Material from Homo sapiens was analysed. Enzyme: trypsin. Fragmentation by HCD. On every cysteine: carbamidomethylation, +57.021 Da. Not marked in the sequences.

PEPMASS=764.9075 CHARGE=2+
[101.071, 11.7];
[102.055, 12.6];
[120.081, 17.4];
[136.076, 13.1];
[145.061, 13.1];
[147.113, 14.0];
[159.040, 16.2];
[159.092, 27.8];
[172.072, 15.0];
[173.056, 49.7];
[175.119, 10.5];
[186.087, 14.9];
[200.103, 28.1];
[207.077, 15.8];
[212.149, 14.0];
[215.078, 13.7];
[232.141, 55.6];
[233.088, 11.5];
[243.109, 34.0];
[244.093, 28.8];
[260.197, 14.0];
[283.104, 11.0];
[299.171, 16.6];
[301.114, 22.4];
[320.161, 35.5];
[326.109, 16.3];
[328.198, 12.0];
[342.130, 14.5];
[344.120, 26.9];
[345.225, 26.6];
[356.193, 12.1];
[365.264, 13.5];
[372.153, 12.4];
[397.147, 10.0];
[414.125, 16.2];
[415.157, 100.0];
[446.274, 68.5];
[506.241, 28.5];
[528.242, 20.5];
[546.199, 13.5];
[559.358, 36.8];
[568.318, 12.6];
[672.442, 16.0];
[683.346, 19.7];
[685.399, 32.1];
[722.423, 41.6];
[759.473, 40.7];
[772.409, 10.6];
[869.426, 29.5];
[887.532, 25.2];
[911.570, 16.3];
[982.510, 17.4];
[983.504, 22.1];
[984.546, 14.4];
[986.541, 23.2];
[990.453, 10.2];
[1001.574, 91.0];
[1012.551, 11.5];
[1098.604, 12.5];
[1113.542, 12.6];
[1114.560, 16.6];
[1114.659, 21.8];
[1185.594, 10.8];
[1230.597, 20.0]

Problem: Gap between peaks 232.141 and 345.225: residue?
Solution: The gap is 113.084, which matches leucine or isoleucine (L/I), residue mass 113.084.

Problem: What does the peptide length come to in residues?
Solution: The peptide has 14 residues.

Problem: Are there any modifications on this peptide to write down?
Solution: Yep: carbamylation on the N-terminus.

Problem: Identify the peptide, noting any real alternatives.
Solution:
1. [+43.0058]-EAGNINQSLLTLGR | high

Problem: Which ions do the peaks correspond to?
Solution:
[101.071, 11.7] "Q immonium";
[102.055, 12.6] "E immonium";
[120.081, 17.4] "unknown";
[136.076, 13.1] "unknown";
[145.061, 13.1] "a1";
[147.113, 14.0] "unknown";
[159.040, 16.2] "unknown";
[159.092, 27.8] "unknown";
[172.072, 15.0] "int. GN";
[173.056, 49.7] "b1";
[175.119, 10.5] "y1";
[186.087, 14.9] "unknown";
[200.103, 28.1] "unknown";
[207.077, 15.8] "unknown";
[212.149, 14.0] "unknown";
[215.078, 13.7] "unknown";
[232.141, 55.6] "y2";
[233.088, 11.5] "unknown";
[243.109, 34.0] "int. NQ";
[244.093, 28.8] "b2";
[260.197, 14.0] "unknown";
[283.104, 11.0] "b3-H2O";
[299.171, 16.6] "unknown";
[301.114, 22.4] "b3";
[320.161, 35.5] "unknown";
[326.109, 16.3] "unknown";
[328.198, 12.0] "y3-NH3";
[342.130, 14.5] "unknown";
[344.120, 26.9] "unknown";
[345.225, 26.6] "y3";
[356.193, 12.1] "int. INQ";
[365.264, 13.5] "unknown";
[372.153, 12.4] "unknown";
[397.147, 10.0] "b4-H2O";
[414.125, 16.2] "unknown";
[415.157, 100.0] "b4";
[446.274, 68.5] "y4";
[506.241, 28.5] "unknown";
[528.242, 20.5] "b5";
[546.199, 13.5] "unknown";
[559.358, 36.8] "y5";
[568.318, 12.6] "unknown";
[672.442, 16.0] "y6";
[683.346, 19.7] "unknown";
[685.399, 32.1] "unknown";
[722.423, 41.6] "unknown";
[759.473, 40.7] "y7";
[772.409, 10.6] "unknown";
[869.426, 29.5] "unknown";
[887.532, 25.2] "y8";
[911.570, 16.3] "unknown";
[982.510, 17.4] "unknown";
[983.504, 22.1] "unknown";
[984.546, 14.4] "y9-NH3";
[986.541, 23.2] "unknown";
[990.453, 10.2] "unknown";
[1001.574, 91.0] "y9";
[1012.551, 11.5] "unknown";
[1098.604, 12.5] "unknown";
[1113.542, 12.6] "unknown";
[1114.560, 16.6] "unknown";
[1114.659, 21.8] "y10";
[1185.594, 10.8] "unknown";
[1230.597, 20.0] "unknown"

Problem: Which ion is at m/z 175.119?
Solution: Peak at m/z 175.119, assigned y1: the last residue (R), charge 1+.

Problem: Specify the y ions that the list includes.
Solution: y1, y2, y3, y4, y5, y6, y7, y8, y9 and y10.

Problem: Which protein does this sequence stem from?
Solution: Kinesin-like protein KIF11 (KIF11, P52732), residues 284 to 297.

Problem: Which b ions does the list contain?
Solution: b1, b2, b3, b4 and b5.